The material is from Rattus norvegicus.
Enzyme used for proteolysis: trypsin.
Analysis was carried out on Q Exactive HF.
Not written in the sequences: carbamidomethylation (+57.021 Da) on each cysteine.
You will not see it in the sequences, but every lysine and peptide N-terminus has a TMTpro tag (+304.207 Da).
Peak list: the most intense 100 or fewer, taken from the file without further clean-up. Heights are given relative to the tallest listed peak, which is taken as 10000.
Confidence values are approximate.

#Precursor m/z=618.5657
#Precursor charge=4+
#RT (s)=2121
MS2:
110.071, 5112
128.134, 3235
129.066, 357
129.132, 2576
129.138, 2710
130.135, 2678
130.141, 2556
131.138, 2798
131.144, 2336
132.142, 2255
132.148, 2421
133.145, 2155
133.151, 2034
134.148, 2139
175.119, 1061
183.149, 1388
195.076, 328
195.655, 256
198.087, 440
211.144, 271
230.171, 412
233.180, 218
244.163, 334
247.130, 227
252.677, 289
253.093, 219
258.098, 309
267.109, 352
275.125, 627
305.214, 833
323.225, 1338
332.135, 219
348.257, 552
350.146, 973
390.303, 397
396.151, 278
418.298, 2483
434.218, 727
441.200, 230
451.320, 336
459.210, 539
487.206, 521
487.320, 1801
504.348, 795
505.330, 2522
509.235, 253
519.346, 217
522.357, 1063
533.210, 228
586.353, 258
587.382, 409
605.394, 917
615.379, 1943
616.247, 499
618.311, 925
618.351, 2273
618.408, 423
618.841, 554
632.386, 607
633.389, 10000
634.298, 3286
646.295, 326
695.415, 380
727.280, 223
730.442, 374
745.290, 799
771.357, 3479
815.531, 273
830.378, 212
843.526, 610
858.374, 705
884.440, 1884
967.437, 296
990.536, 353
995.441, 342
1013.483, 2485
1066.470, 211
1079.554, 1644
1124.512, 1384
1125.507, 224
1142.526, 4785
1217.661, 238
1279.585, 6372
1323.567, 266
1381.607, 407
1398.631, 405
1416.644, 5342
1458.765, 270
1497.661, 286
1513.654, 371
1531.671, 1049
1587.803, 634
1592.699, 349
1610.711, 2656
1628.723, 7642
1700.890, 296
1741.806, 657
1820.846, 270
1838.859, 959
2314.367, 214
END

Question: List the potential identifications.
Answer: LSQPLPDHHEELHAEQMR (99%)

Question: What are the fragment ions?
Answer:
175.119  y1
434.218  y3
634.298  y5
771.357  y6
884.440  y7
1013.483  y8
1142.526  y9
1279.585  y10
1416.644  y11
1531.671  y12
1628.723  y13
1741.806  y14
1838.859  y15
418.298  b1
505.330  b2
633.389  b3
730.442  b4
843.526  b5
1458.765  b10
1587.803  b11
1700.890  b12
1124.512  y9-H2O
1398.631  y11-H2O
1513.654  y12-H2O
1610.711  y13-H2O
1820.846  y15-H2O
487.320  b2-H2O
615.379  b3-H2O
390.303  a1
605.394  a3
815.531  a5
183.149  int(PL-CO)
211.144  int(PL)
247.130  int(HH-CO)
253.093  int(DH)
267.109  int(HE)
275.125  int(HH)
350.146  int(PDH)
396.151  int(HEE)
487.206  int(PDHH)
509.235  int(HEEL)
533.210  int(HHEE)
616.247  int(PDHHE)
745.290  int(PDHHEE)
110.071  imm(H)
305.214  intact tag
128.134  reporter
129.132  reporter
129.138  reporter
130.135  reporter
130.141  reporter
131.138  reporter
131.144  reporter
132.142  reporter
132.148  reporter
133.145  reporter
133.151  reporter
134.148  reporter
1125.507  y9-H2O M+1

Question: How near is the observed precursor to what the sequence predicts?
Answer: The m/z should be 618.5660 in theory, so the error is -0.4 ppm.